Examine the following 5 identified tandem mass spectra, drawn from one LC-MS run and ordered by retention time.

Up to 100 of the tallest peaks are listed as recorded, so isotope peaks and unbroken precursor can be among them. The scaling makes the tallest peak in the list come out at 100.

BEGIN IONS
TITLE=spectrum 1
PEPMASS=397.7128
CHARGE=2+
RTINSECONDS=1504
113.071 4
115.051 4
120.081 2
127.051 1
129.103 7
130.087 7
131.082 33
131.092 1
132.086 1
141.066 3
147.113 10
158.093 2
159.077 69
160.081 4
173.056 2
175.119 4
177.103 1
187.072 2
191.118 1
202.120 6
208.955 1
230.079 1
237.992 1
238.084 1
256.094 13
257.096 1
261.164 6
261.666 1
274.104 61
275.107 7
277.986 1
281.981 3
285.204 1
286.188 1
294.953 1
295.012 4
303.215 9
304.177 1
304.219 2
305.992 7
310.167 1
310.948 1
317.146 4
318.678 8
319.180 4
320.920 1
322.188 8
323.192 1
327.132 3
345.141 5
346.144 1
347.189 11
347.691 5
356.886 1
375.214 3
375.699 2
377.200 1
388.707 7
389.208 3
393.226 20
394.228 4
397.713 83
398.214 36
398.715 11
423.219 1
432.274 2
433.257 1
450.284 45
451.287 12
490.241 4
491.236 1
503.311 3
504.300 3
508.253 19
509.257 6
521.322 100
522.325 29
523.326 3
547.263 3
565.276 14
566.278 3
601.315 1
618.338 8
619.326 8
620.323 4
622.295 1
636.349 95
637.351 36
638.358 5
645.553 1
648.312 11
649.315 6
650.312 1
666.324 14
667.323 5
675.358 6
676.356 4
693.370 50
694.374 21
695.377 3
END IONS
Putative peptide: TGDAFRK (secure)
Modified residues: none; Theoretical neutral mass: 793.4083 Da; Share of listed intensity explained: 85%; Taxon: Homo sapiens
Matched peaks:
120.081: immonium F
129.103: y1-H2O
130.087: y1-NH3
131.082: a2
131.092: y1-NH3 iso1
132.086: a2 iso1
141.066: b2-H2O
147.113: y1
159.077: b2
160.081: b2 iso1
173.056: int(GD)
187.072: int(DA)
256.094: b3-H2O
257.096: b3-H2O iso1
261.164: y4 2+
261.666: y4 2+ iso1
274.104: b3
275.107: b3 iso1
285.204: y2-H2O
286.188: y2-NH3
303.215: y2
304.177: int(FR)
304.219: y2 iso1
310.167: y5-NH3 2+
317.146: a4
318.678: y5 2+
319.180: y5 2+ iso1
327.132: b4-H2O
345.141: b4
346.144: b4 iso1
347.189: y6 2+
347.691: y6 2+ iso1
375.214: int(AFR)
388.707: precursor-H2O 2+
389.208: precursor-H2O 2+ iso1
397.713: precursor 2+
398.214: precursor 2+ iso1
398.715: precursor 2+ iso2
432.274: y3-H2O
433.257: y3-NH3
450.284: y3
451.287: y3 iso1
490.241: int(DAFR)
503.311: y4-H2O
504.300: y4-NH3
521.322: y4
522.325: y4 iso1
523.326: y4 iso2
618.338: y5-H2O
619.326: y5-NH3
636.349: y5
637.351: y5 iso1
638.358: y5 iso2
648.312: b6
649.315: b6 iso1
675.358: y6-H2O
676.356: y6-H2O iso1
693.370: y6
694.374: y6 iso1
695.377: y6 iso2

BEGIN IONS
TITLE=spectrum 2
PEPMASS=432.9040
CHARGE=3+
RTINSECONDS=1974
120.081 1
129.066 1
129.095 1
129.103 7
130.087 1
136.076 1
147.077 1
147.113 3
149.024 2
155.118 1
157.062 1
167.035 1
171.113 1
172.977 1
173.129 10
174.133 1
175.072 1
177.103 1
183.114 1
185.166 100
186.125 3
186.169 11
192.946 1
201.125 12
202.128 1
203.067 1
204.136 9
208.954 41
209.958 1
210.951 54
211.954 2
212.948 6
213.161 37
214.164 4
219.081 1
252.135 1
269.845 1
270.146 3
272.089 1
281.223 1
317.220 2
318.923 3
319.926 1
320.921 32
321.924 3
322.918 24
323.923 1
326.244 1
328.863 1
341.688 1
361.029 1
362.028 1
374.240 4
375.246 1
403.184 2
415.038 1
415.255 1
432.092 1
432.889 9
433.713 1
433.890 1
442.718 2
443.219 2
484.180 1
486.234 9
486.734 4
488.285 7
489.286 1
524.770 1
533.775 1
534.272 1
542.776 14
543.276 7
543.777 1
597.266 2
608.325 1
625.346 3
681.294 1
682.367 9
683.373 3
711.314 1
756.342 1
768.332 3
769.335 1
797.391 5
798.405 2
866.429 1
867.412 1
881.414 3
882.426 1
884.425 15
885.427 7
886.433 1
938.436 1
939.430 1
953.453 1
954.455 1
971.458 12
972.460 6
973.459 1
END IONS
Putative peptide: LVISSDGHNGLGK (secure)
Modified residues: none; Theoretical neutral mass: 1295.6834 Da; Share of listed intensity explained: 60%; Taxon: Homo sapiens
Matched peaks:
129.103: y1-H2O
130.087: y1-NH3
147.077: int(SS-CO)
147.113: y1
157.062: int(SS-H2O)
171.113: int(GL)
173.129: int(IS-CO)
174.133: int(IS-CO) iso1
175.072: int(SS)
183.114: int(IS-H2O)
185.166: a2
186.125: y2-H2O
186.169: a2 iso1
201.125: int(IS)
202.128: int(IS) iso1
203.067: int(SD)
204.136: y2
213.161: b2
214.164: b2 iso1
317.220: y3
326.244: b3
341.688: y7 2+
374.240: y4
375.246: y4 iso1
403.184: int(ISSD)
442.718: y9 2+
443.219: y9 2+ iso1
486.234: y10 2+
486.734: y10 2+ iso1
488.285: y5
489.286: y5 iso1
533.775: y11-H2O 2+
542.776: y11 2+
543.276: y11 2+ iso1
543.777: y11 2+ iso2
625.346: y6
682.367: y7
683.373: y7 iso1
797.391: y8
884.425: y9
885.427: y9 iso1
886.433: y9 iso2
953.453: y10-H2O
954.455: y10-H2O iso1
971.458: y10
972.460: y10 iso1
973.459: y10 iso2

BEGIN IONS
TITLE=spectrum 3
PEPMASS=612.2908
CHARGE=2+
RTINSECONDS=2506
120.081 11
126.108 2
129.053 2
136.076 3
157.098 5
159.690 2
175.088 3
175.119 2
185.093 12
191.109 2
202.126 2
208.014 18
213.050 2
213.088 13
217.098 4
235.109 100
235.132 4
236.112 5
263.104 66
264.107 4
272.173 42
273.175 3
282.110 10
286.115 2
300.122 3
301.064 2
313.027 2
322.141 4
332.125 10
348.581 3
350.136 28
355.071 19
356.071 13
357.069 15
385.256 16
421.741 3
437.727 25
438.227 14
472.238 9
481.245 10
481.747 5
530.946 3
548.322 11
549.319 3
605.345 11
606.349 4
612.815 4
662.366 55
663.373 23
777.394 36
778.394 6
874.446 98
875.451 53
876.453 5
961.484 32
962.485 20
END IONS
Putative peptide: DFSPDGGYIPR (secure)
Modified residues: none; Theoretical neutral mass: 1222.5619 Da; Share of listed intensity explained: 87%; Taxon: Homo sapiens
Matched peaks:
120.081: immonium F
136.076: immonium Y
157.098: int(SP-CO)
175.119: y1
185.093: int(SP)
213.088: int(PD)
235.109: a2
236.112: a2 iso1
263.104: b2
264.107: b2 iso1
272.173: y2
273.175: y2 iso1
282.110: int(SPD-H2O)
300.122: int(SPD)
322.141: a3
332.125: b3-H2O
350.136: b3
385.256: y3
437.727: y8 2+
438.227: y8 2+ iso1
472.238: y9-H2O 2+
481.245: y9 2+
481.747: y9 2+ iso1
548.322: y4
605.345: y5
606.349: y5 iso1
662.366: y6
663.373: y6 iso1
777.394: y7
778.394: y7 iso1
874.446: y8
875.451: y8 iso1
876.453: y8 iso2
961.484: y9
962.485: y9 iso1

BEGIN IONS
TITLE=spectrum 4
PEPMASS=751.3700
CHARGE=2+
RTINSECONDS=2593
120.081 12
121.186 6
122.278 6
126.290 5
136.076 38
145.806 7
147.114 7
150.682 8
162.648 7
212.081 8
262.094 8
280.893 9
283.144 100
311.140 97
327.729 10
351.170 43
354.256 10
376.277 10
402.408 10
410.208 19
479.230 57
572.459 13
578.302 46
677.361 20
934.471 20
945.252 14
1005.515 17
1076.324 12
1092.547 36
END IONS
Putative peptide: FYVSAEQVVQGM[Oxidation]K (probable)
Modified residues: oxidation on M12; Theoretical neutral mass: 1500.7283 Da; Share of listed intensity explained: 78%; Taxon: Homo sapiens
Matched peaks:
120.081: immonium F
136.076: immonium Y
147.114: y1
283.144: a2
311.140: b2
351.170: y3
410.208: b3
479.230: y4
578.302: y5
677.361: y6
934.471: y8
1005.515: y9
1092.547: y10

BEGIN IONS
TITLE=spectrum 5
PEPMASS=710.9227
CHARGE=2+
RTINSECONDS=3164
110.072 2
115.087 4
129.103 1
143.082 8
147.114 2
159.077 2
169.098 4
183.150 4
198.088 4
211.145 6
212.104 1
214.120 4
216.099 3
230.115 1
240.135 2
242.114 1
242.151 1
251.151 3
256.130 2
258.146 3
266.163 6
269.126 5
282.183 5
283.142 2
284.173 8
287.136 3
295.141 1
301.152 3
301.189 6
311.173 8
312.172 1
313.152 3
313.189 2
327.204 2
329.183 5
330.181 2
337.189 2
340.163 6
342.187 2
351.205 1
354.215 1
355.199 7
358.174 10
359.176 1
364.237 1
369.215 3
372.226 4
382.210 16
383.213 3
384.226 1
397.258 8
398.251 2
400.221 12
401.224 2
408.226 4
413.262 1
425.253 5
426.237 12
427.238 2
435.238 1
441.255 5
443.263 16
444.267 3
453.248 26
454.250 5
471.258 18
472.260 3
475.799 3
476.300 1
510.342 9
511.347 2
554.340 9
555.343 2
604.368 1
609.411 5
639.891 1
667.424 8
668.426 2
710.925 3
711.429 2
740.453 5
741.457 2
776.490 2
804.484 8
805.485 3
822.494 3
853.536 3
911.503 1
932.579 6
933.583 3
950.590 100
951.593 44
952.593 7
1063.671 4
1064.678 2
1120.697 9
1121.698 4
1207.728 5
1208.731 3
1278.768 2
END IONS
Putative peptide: AAASGLPLMVIIHK (secure)
Modified residues: none; Theoretical neutral mass: 1419.8272 Da; Share of listed intensity explained: 76%; Taxon: Homo sapiens
Matched peaks:
110.072: immonium H
115.087: a2
129.103: y1-H2O
143.082: b2
147.114: y1
159.077: int(AS)
183.150: int(LP-CO)
198.088: int(ASG-H2O)
211.145: int(LP)
212.104: int(AAS-H2O)
214.120: b3
216.099: int(ASG)
230.115: int(AAS)
240.135: int(SGL-H2O)
251.151: int(IH)
258.146: int(SGL)
266.163: y2-H2O
283.142: b4-H2O
284.173: y2
287.136: int(AASG)
301.152: b4
329.183: int(ASGL)
330.181: a5
340.163: b5-H2O
342.187: int(PLM)
355.199: int(SGLP)
358.174: b5
359.176: b5 iso1
364.237: int(IIH)
397.258: y3
441.255: int(PLMV)
443.263: a6
444.267: a6 iso1
453.248: b6-H2O
454.250: b6-H2O iso1
471.258: b6
472.260: b6 iso1
475.799: y8 2+
476.300: y8 2+ iso1
510.342: y4
511.347: y4 iso1
554.340: int(PLMVI)
555.343: int(PLMVI) iso1
604.368: y11 2+
609.411: y5
639.891: y12 2+
667.424: int(PLMVII)
668.426: int(PLMVII) iso1
710.925: precursor 2+
711.429: precursor 2+ iso1
740.453: y6
741.457: y6 iso1
853.536: y7
911.503: b10
950.590: y8
951.593: y8 iso1
952.593: y8 iso2
1063.671: y9
1064.678: y9 iso1
1120.697: y10
1121.698: y10 iso1
1207.728: y11
1208.731: y11 iso1
1278.768: y12

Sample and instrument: Taxonomy: Homo sapiens. The technique used to fragment the peptides was HCD.